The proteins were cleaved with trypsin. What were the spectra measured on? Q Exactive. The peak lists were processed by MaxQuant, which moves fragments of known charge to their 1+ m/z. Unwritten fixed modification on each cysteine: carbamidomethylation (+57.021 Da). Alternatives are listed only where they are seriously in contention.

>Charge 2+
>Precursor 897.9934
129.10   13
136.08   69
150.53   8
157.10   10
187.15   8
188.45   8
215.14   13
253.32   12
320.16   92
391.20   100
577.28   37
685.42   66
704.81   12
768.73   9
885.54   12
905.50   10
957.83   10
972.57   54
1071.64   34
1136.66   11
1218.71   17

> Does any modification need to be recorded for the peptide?
Yes, this peptide carries carbamylation on the N-terminus.

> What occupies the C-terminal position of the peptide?
Lysine, i.e. K.

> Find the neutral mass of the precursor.
Take the m/z, subtract 1.00728, multiply what remains by 2, and you get 1793.972 Da.

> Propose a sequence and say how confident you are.
[Carbamyl]-IYAWFVSSIPVATVAK
Probability: 0.90

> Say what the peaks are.
129.10: a(1), 136.08: imm. Y, 157.10: b(1), 320.16: b(2), 391.20: b(3), 577.28: b(4), 685.42: y(7), 885.54: y(9), 972.57: y(10), 1071.64: y(11), 1218.71: y(12)

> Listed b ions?
b1, b2, b3 and b4.

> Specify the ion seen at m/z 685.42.
Identity of m/z 685.42: y(7) - the last 7 residues (PVATVAK), charge 1+.

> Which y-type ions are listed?
y7, y9, y10, y11 and y12.